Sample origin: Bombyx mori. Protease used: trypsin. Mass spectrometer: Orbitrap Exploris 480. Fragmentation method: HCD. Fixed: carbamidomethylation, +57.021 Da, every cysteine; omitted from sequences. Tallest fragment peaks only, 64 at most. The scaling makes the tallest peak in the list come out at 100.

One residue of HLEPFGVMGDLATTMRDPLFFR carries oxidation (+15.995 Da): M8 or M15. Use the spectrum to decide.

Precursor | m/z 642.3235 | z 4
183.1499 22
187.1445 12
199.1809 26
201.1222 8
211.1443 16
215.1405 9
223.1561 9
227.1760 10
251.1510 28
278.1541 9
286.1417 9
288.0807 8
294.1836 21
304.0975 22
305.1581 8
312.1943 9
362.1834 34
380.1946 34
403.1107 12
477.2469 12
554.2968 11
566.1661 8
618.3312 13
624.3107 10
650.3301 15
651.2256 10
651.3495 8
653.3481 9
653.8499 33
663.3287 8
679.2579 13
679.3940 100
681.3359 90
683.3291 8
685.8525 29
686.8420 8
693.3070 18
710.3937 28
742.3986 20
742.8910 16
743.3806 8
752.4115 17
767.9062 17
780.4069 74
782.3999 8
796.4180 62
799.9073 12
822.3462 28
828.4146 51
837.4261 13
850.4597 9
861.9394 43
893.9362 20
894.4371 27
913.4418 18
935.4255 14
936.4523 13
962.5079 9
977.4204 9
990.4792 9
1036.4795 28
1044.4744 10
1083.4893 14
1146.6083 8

The modification must be on M15, not on M8, to fit y11^2 at 685.8525, y12^2 at 742.3986 and y14^2 at 828.4146. Localized to M15: HLEPFGVMGDLATTM[Oxidation]RDPLFFR.

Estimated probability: 99%
Explained peaks: int(PL-28) at 183.1499 | int(PL) at 211.1443 | a2 at 223.1561 | b2 at 251.1510 | int(GDL) at 286.1417 | int(MGD) at 304.0975 | y2-17 at 305.1581 | b3-18 at 362.1834 | b3 at 380.1946 | b4 at 477.2469 | y10-64^2 at 618.3312 | b5 at 624.3107 | y10^2 at 650.3301 | y11-64^2 at 653.8499 | b6-18 at 663.3287 | y5 at 679.3940 | b6 at 681.3359 | y11^2 at 685.8525 | y12-64^2 at 710.3937 | y12^2 at 742.3986 | a7 at 752.4115 | y13-64^2 at 767.9062 | b7 at 780.4069 | y14-64^2 at 796.4180 | y13^2 at 799.9073 | y14^2 at 828.4146 | y15-64^2 at 861.9394 | y15^2 at 893.9362 | y15^2 13C at 894.4371 | b17-18^2 at 935.4255 | b10 at 1083.4893